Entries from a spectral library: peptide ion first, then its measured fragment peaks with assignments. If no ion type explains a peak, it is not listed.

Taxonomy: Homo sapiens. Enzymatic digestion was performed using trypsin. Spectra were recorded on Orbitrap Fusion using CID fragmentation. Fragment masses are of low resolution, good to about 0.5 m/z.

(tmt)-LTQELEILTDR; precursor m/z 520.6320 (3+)
pic 290.07 / 10 y2
pic 309.26 / 6 y5(2+)
pic 391.18 / 43 y3
pic 392.15 / 6 y3 M+1
pic 407.84 / 22 b5(2+)
pic 421.20 / 3 y7-H2O(2+)
pic 472.33 / 36 b6(2+)
pic 485.74 / 3 y8-H2O(2+)
pic 504.20 / 48 y4
pic 505.35 / 10 y4 M+1
pic 514.71 / 40 precursor-H2O(3+)
pic 528.90 / 65 b7(2+)
pic 572.29 / 2 b3
pic 585.40 / 100 b8(2+)
pic 617.31 / 24 y5
pic 618.26 / 5 y5 M+1
pic 636.02 / 36 b9(2+)
pic 701.34 / 16 b4
pic 702.35 / 3 b4 M+1
pic 746.31 / 17 y6
pic 747.31 / 5 y6 M+1
pic 814.47 / 7 b5
pic 815.50 / 1 b5 M+1
pic 859.42 / 2 y7
pic 943.52 / 21 b6
pic 944.52 / 5 b6 M+1
pic 1056.59 / 2 b7
ID confidence: 0.99

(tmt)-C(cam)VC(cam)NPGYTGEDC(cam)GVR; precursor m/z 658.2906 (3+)
pic 447.32 / 23 y8(2+)
pic 459.36 / 61 b6(2+)
pic 541.23 / 63 b7(2+)
pic 591.13 / 41 b8(2+)
pic 606.28 / 68 y5
pic 607.45 / 21 y5 M+1
pic 610.94 / 58 b9-H2O(2+)
pic 763.31 / 49 b4
pic 764.31 / 30 b4 M+1
pic 792.31 / 100 y7 or y14(2+)
pic 893.35 / 72 y8
pic 900.15 / 73 b14(2+)
pic 917.35 / 26 b6
ID confidence: 0.99

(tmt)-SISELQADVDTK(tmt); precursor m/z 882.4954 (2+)
pic 317.14 / 7 b1
pic 376.25 / 12 y1
pic 402.26 / 5 a2
pic 430.20 / 11 b2
pic 477.30 / 95 y2
pic 517.23 / 7 b3
pic 592.32 / 15 y3
pic 618.31 / 9 a4
pic 646.29 / 34 b4
pic 691.38 / 43 y4
pic 759.36 / 23 b5
pic 806.42 / 18 y5
pic 859.51 / 11 y6-H2O or a6
pic 873.58 / 24 precursor-H2O(2+)
pic 887.41 / 24 b6
pic 958.53 / 14 b7
pic 987.46 / 6 y7-H2O
pic 988.48 / 10 y7-NH3
pic 1005.44 / 15 y7
pic 1055.51 / 7 b8-H2O
pic 1073.50 / 63 b8
pic 1074.49 / 5 b8 M+1
pic 1118.58 / 21 y8
pic 1172.54 / 17 b9
pic 1173.73 / 5 b9 M+1
pic 1247.56 / 6 y9
pic 1287.63 / 100 b10
pic 1288.57 / 11 b10 M+1
pic 1334.62 / 28 y10
pic 1388.70 / 9 b11
pic 1447.72 / 8 y11
ID confidence: 0.99